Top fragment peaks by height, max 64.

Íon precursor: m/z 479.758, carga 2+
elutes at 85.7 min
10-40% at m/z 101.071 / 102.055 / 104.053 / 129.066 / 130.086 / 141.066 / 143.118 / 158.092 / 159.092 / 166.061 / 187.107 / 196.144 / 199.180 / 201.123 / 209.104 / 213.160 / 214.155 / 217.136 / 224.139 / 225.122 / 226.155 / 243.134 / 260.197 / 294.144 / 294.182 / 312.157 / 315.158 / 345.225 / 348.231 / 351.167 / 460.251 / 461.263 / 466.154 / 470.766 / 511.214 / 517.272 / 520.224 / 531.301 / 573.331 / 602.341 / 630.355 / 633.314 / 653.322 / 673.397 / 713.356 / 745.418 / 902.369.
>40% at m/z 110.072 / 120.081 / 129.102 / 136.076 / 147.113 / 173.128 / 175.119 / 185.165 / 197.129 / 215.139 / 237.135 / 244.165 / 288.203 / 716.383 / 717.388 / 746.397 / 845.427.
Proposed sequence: IENAWGIR
How sure: secure, 99%
Modified residues: none
Matched intensity: 25%
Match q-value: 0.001
Protein: Low-density lipoprotein receptor-related protein 1B (LRP1B, Q9NZR2)
Species: Homo sapiens
Observed mass: 957.501 Da
Residues the ladder does not order: none
Peak annotations: 102.055 -> Imm-E; 158.092 -> y1-NH3; 159.092 -> Imm-W; 175.119 -> y1; 215.139 -> a2; 225.122 -> b2-H2O; 243.134 -> b2; 288.203 -> y2; 345.225 -> y3; 531.301 -> y4; 602.341 -> y5; 716.383 -> y6; 845.427 -> y7

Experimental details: Sample origin: Homo sapiens. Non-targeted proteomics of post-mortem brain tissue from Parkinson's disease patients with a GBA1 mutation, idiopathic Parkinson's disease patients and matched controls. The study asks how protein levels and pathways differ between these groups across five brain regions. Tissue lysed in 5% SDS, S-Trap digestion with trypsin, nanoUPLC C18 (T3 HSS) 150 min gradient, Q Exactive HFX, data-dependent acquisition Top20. Recorded for this sample: material: brain tissue; clinical group: idiopathic Parkinson's disease. Digested with trypsin. The experiment used HCD for fragmentation.